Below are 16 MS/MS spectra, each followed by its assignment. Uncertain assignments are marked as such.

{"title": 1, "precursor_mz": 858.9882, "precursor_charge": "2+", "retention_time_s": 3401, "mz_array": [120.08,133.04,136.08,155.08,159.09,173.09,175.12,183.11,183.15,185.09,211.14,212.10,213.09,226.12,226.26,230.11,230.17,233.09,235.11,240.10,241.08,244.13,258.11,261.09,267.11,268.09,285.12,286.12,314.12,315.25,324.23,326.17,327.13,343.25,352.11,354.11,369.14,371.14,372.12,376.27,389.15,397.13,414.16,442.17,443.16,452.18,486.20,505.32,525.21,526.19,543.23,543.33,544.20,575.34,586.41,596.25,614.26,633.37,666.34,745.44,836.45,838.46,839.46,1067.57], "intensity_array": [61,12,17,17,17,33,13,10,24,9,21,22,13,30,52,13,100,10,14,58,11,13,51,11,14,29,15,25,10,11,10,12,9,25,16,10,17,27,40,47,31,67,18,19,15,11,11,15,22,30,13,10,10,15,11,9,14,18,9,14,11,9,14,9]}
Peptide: none found
Neutral mass: 1715.962 Da

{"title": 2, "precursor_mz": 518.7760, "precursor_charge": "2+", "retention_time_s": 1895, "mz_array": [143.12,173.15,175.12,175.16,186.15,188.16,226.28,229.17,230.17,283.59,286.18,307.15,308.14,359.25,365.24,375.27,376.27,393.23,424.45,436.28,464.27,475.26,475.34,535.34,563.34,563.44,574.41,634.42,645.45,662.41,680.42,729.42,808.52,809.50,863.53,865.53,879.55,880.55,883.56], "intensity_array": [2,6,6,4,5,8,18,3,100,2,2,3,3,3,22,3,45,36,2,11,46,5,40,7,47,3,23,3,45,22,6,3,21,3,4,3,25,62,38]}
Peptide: no peptide assigned
Neutral mass: 1035.537 Da

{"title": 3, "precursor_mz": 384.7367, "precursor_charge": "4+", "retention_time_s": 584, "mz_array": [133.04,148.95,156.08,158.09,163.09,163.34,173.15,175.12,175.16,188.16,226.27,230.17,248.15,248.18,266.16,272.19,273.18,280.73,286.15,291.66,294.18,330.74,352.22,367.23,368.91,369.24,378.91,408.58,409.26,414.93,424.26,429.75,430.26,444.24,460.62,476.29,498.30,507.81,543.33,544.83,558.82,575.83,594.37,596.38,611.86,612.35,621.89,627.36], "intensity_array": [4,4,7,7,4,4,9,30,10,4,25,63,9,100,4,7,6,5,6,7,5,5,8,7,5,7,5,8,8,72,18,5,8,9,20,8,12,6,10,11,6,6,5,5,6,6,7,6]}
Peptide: unknown
Neutral mass: 1534.918 Da

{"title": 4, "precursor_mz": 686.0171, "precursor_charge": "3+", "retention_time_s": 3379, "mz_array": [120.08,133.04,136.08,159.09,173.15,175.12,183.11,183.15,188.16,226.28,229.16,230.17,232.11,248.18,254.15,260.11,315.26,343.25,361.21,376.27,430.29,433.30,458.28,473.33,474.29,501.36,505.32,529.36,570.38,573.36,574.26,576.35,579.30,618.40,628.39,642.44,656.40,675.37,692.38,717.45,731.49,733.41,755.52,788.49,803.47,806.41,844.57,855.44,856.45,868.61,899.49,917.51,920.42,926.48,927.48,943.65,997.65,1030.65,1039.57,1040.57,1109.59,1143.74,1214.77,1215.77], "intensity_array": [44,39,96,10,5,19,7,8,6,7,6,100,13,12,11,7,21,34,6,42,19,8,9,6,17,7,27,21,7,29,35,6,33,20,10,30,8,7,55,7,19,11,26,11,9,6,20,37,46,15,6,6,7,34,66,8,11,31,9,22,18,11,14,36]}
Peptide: no peptide assigned
Neutral mass: 2055.029 Da

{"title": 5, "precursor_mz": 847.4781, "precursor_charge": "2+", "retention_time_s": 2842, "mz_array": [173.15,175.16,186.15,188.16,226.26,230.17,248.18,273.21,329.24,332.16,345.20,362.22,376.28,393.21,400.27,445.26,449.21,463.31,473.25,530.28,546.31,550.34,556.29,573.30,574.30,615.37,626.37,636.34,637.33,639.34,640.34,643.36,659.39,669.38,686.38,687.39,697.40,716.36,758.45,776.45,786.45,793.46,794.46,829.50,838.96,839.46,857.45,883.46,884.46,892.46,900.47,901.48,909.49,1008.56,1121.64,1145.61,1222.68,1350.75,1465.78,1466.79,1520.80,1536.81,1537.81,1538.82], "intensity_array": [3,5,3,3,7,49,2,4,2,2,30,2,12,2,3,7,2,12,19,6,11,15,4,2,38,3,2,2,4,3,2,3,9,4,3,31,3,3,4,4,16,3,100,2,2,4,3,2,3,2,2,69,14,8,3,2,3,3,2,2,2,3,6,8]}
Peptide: not identified
Neutral mass: 1692.942 Da

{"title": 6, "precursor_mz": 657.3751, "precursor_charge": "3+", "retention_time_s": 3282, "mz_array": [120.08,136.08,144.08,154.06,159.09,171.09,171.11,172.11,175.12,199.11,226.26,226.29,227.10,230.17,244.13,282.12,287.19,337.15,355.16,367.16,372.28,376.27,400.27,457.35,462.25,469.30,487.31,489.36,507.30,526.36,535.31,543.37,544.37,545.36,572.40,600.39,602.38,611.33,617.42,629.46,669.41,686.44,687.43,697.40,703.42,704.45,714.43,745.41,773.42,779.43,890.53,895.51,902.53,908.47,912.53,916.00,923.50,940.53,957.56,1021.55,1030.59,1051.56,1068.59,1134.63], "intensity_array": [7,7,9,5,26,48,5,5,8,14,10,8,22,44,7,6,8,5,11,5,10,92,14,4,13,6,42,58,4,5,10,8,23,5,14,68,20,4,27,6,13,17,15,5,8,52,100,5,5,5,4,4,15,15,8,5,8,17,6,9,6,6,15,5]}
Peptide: no confident match
Neutral mass: 1969.103 Da

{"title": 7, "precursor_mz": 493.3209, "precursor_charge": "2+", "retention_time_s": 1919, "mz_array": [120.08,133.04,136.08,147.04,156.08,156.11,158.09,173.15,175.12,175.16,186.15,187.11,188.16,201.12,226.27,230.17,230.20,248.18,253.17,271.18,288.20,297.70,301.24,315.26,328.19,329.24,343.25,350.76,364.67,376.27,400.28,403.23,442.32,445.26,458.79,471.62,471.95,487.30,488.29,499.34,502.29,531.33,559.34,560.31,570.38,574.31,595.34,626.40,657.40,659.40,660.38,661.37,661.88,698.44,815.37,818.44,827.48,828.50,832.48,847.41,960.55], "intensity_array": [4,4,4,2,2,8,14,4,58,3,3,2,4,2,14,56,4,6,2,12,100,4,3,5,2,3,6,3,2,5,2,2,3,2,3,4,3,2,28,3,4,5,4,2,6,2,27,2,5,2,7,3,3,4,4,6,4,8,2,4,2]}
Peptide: [TMT6plex]-LGVAQLR (confidence 60%) / something unlisted (confidence 40%)
Neutral mass: 984.627 Da
Labelled peaks: y(1)+ 175.12, y(2)+ 288.20, y(4)+ 487.30, b(1)+ 343.25, b(2)+ 400.28, b(3)+ 499.34, b(4)+ 570.38, b(5)+ 698.44, y(1)-NH3+ 158.09, y(2)-NH3+ 271.18, a(1)+ 315.26, tag ion 230.17

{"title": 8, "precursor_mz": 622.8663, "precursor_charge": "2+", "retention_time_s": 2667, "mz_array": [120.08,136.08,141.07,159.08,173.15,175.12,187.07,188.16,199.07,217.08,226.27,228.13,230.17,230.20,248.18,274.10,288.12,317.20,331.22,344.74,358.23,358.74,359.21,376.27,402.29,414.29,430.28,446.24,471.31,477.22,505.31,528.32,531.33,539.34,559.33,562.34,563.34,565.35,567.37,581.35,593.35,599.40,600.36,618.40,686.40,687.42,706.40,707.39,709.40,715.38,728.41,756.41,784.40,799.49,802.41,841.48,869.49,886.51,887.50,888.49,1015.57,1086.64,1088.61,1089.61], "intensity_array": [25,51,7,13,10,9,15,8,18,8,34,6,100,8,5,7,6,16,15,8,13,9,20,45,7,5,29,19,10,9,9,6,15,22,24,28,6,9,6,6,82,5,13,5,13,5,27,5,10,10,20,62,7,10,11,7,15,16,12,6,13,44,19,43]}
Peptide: [TMT6plex]-ESLNQLRR (confidence 45%) / something unlisted (confidence 55%)
Neutral mass: 1243.718 Da
Labelled peaks: y(1)+ 175.12, y(2)+ 331.22, y(5)+ 686.40, y(6)+ 799.49, y(7)+ 886.51, b(1)+ 359.21, b(2)+ 446.24, b(3)+ 559.33, y(7)-NH3+ 869.49, b(5)-NH3+ 784.40, a(3)+ 531.33, tag ion 230.17

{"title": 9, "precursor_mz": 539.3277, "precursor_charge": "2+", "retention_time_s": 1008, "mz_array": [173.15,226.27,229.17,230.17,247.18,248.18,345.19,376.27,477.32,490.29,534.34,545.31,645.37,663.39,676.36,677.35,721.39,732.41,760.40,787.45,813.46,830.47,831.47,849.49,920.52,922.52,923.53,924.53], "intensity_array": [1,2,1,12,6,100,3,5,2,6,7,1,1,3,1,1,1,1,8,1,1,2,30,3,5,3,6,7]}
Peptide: no peptide assigned
Neutral mass: 1076.641 Da

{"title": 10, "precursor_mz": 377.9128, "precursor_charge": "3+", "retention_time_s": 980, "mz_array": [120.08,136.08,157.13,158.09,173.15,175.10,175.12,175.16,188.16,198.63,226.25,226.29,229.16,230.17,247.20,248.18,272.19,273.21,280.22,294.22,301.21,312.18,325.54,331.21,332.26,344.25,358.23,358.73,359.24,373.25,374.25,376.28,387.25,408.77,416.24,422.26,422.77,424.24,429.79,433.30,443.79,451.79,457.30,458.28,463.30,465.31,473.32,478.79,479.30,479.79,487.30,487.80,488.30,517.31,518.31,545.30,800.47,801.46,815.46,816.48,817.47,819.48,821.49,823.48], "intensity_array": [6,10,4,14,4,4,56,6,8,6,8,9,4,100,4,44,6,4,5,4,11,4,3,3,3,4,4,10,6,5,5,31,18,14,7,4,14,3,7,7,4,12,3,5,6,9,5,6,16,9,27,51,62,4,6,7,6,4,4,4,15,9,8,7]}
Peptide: no peptide assigned
Neutral mass: 1130.717 Da

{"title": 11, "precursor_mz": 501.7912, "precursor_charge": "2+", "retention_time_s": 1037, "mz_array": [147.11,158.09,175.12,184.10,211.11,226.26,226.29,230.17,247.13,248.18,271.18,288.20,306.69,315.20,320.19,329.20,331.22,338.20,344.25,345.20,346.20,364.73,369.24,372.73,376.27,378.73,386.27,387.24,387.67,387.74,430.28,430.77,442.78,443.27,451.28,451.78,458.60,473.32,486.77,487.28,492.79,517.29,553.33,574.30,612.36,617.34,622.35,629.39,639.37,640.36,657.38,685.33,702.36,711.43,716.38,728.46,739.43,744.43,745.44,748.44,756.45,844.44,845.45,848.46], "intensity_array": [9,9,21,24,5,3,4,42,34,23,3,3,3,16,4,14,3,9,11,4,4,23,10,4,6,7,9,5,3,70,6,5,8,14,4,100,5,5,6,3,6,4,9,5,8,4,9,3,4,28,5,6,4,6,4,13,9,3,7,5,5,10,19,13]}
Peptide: not identified
Neutral mass: 1001.568 Da

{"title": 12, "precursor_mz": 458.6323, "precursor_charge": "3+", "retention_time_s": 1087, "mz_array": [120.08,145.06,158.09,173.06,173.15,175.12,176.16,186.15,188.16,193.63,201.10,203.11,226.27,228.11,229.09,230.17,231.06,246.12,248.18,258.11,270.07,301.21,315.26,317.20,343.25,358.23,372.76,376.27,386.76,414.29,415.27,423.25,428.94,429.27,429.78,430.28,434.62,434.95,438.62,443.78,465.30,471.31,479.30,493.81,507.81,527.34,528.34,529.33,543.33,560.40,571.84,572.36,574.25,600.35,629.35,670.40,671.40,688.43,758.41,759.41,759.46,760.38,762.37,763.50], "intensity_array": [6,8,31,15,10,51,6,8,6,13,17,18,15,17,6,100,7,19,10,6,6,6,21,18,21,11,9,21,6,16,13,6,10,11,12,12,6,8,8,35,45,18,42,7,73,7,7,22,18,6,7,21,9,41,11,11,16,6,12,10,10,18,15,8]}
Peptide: unassigned
Neutral mass: 1372.875 Da

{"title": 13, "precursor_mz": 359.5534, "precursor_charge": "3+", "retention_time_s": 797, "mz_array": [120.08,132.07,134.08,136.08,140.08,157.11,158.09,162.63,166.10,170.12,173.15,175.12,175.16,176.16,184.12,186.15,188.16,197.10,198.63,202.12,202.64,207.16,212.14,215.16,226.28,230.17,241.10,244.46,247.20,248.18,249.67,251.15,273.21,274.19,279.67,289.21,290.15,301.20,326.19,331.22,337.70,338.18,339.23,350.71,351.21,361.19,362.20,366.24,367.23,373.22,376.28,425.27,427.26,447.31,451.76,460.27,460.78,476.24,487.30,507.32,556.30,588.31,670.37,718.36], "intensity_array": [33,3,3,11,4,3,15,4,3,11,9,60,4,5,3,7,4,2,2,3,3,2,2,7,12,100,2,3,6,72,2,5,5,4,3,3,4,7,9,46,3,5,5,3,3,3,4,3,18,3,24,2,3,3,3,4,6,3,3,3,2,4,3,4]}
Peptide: not identified
Neutral mass: 1075.638 Da

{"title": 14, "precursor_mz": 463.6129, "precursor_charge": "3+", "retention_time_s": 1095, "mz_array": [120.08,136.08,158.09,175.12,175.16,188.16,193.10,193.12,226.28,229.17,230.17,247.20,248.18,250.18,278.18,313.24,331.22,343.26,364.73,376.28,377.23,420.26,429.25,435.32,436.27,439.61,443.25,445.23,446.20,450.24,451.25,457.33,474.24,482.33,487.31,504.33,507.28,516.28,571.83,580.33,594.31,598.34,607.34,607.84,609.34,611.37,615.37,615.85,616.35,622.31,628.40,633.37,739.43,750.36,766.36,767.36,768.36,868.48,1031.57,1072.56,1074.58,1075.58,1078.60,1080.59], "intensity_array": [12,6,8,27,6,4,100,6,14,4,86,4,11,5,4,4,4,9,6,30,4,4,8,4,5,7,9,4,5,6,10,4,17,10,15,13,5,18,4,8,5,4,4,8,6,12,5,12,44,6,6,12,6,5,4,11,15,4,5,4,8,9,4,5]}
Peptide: [TMT6plex]-LREQEQK[TMT6plex] (confidence 90%)
Mods: a TMT 6/10/11-plex tag on the N-terminus and a TMT 6/10/11-plex tag on K7
Theoretical neutral mass: 1387.8189 Da
Share of listed intensity explained: 38%
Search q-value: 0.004
Neutral mass: 1387.817 Da
Labelled peaks: y(1)+ 376.28, y(2)+ 504.33, y(3)+ 633.37, b(1)+ 343.26, b(2)++ 250.18, b(3)+ 628.40, b(5)++ 443.25, b(6)++ 507.28, y(2)-NH3+ 487.31, y(3)-H2O+ 615.37, y(3)-NH3+ 616.35, b(2)-NH3+ 482.33, b(3)-NH3+ 611.37, b(4)-NH3+ 739.43, b(5)-NH3+ 868.48, tag ion 230.17

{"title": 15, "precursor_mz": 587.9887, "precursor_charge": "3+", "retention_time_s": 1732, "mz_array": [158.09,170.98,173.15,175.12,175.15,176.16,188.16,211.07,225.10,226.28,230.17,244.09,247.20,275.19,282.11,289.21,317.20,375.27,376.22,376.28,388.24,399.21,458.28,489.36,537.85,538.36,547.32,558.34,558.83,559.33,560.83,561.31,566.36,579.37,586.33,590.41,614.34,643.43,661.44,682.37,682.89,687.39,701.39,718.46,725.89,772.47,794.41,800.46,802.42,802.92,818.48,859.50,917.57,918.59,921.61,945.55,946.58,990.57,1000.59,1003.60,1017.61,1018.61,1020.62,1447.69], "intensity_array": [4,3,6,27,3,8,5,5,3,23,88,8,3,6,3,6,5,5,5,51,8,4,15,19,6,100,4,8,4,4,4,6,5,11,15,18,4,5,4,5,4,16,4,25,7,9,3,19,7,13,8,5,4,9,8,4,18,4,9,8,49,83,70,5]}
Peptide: unidentified
Neutral mass: 1760.944 Da

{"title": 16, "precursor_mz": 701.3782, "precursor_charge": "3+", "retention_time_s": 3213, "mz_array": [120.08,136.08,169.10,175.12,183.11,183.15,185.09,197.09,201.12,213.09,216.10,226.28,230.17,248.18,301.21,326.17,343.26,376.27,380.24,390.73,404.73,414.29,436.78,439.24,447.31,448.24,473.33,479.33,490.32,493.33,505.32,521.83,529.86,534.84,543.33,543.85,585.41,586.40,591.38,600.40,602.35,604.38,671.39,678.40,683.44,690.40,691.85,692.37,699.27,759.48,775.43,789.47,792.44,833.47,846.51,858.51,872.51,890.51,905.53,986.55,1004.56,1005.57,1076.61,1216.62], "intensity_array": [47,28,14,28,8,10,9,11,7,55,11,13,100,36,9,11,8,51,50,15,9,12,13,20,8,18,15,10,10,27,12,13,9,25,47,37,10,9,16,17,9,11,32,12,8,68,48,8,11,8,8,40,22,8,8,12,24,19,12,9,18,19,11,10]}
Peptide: unidentified
Neutral mass: 2101.113 Da

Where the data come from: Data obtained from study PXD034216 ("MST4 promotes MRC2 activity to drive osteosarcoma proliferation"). Source organism: Homo sapiens. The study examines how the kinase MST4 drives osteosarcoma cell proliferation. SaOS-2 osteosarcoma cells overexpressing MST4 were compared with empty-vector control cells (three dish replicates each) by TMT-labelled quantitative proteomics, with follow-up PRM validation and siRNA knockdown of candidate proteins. Experimental condition: strain: SaOS-2; material: osteosarcoma cells; tmt mix: MST4 overexpression and empty vector control, three replicates each. The protease here was trypsin. How were the spectra acquired? On Orbitrap Fusion, using HCD.